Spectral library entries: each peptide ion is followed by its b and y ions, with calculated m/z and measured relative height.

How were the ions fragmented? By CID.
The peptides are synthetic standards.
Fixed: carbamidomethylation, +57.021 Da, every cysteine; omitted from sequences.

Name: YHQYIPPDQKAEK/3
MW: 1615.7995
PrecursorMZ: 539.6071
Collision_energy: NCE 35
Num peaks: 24
301.130 29 b2
302.177 11 y5 2+
347.193 2 y3
353.171 2 b5 2+
401.698 5 b6 2+
408.217 4 y7 2+
429.188 9 b3
456.743 100 y8 2+
475.287 2 y4
507.738 8 b8 2+
513.285 5 y9 2+
571.767 2 b9 2+
592.251 23 b4
594.817 5 y10 2+
603.346 4 y5
658.846 33 y11 2+
671.333 2 b11 2+
705.336 64 b5
718.373 6 y6
727.375 5 y12 2+
735.854 7 b12 2+
815.426 31 y7
912.479 33 y8
1014.468 3 b8

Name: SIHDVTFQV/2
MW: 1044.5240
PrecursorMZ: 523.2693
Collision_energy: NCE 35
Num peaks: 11
246.145 8 y2
338.182 1 b3
393.213 5 y3
400.701 5 b7 2+
453.209 1 b4
464.730 100 b8 2+
494.261 4 y4
552.278 8 b5
653.325 10 b6
800.394 13 b7
928.452 11 b8

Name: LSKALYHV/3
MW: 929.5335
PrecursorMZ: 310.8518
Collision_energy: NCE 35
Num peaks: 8
266.150 1 y4 2+
301.668 2 y5 2+
365.716 5 y6 2+
400.255 3 b4
407.235 7 b7 2+
409.232 100 y7 2+
418.208 4 y3
602.330 2 y5

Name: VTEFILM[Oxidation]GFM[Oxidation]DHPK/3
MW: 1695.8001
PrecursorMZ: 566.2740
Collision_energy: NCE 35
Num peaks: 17
201.123 4 b2
244.166 1 y2
424.192 2 y7 2+
477.234 2 b4
496.251 2 y4
497.710 4 y8 2+
554.252 17 y9 2+
610.794 4 y10 2+
643.287 1 y5
684.328 24 y11 2+
703.403 2 b6
727.328 3 b12 2+
748.849 100 y12 2+
775.855 2 b13 2+
790.355 4 y6
799.373 19 y13 2+
847.377 1 y7

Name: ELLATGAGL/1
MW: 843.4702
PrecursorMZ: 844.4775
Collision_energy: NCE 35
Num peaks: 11
260.160 2 y3
317.182 2 y4
356.218 3 b3
418.230 58 y5
427.255 5 b4
489.267 35 y6
528.303 23 b5
585.324 21 b6
602.351 23 y7
656.361 100 b7
713.383 50 b8

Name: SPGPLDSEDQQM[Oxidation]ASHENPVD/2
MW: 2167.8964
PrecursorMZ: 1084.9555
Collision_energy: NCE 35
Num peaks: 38
330.166 7 y3
444.209 5 y4
452.250 4 b5
567.277 16 b6
573.251 1 y5
636.270 3 y11 2+
654.309 1 b7
710.310 13 y6
783.352 7 b8
797.342 19 y7
798.833 7 b15 2+
801.820 3 y14 2+
859.334 4 y15 2+
863.355 13 b16 2+
868.380 19 y8
898.379 35 b9
920.376 100 b17 2+
964.402 21 y17 2+
968.903 9 b18 2+
992.913 79 y18 2+
1015.415 13 y9
1018.437 68 b19 2+
1026.438 8 b10
1041.439 12 y19 2+
1143.474 3 y10
1154.496 7 b11
1271.532 16 y11
1301.531 5 b12
1372.568 8 b13
1386.559 15 y12
1459.601 5 b14
1515.602 5 y13
1596.659 7 b15
1602.634 31 y14
1717.661 9 y15
1725.702 11 b16
1839.745 15 b17
1984.819 4 y18

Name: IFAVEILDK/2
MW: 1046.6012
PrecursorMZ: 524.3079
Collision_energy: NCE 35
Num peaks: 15
261.160 27 b2
262.140 7 y2
332.197 9 b3
375.224 2 y3
431.265 5 b4
467.766 2 y8 2+
488.308 3 y4
560.308 2 b5
617.350 14 y5
673.392 3 b6
716.419 17 y6
786.476 6 b7
787.456 100 y7
901.503 2 b8
934.524 9 y8

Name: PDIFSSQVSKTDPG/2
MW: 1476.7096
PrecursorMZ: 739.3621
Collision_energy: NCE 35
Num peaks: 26
213.087 1 b2
288.119 3 y3
326.171 5 b3
473.239 3 b4
517.262 8 y5
560.271 4 b5
576.780 5 y11 2+
595.806 1 b11 2+
604.294 19 y6
633.322 2 y12 2+
647.304 2 b6
653.320 98 b12 2+
690.836 1 y13 2+
701.846 12 b13 2+
703.362 12 y7
775.362 6 b7
831.421 4 y8
874.430 11 b8
918.453 8 y9
961.463 7 b9
1005.485 11 y10
1089.557 8 b10
1152.553 7 y11
1190.605 7 b11
1265.637 1 y12
1305.632 100 b12

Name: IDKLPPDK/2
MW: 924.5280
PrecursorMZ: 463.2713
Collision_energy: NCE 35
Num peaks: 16
147.113 3 y1
229.118 9 b2
262.140 1 y2
349.216 52 y6 2+
357.213 25 b3
359.193 7 y3
390.219 2 b7 2+
406.729 26 y7 2+
456.245 100 y4
470.297 38 b4
567.350 4 b5
569.329 39 y5
664.403 1 b6
697.424 27 y6
779.430 11 b7
812.451 14 y7

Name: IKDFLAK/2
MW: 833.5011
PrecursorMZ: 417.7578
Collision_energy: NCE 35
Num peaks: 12
147.113 3 y1
218.150 4 y2
242.186 10 b2
331.234 2 y3
357.213 5 b3
361.216 27 y6 2+
478.302 12 y4
504.282 2 b4
593.329 100 y5
617.366 3 b5
688.403 9 b6
721.424 24 y6

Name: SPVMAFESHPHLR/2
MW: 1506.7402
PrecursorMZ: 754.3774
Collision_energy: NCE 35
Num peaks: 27
284.160 5 b3
288.203 2 y2
415.201 5 b4
425.262 4 y3
438.228 4 y7 2+
486.238 11 b5
511.762 2 y8 2+
522.315 100 y4
547.281 6 y9 2+
612.801 21 y10 2+
633.307 7 b6
659.374 25 y5
662.335 20 y11 2+
667.322 1 b12 2+
710.861 33 y12 2+
746.406 49 y6
762.349 5 b7
849.381 7 b8
875.448 20 y7
986.440 44 b9
1022.517 39 y8
1083.493 3 b10
1093.554 26 y9
1220.552 6 b11
1224.594 11 y10
1323.663 5 y11
1333.636 9 b12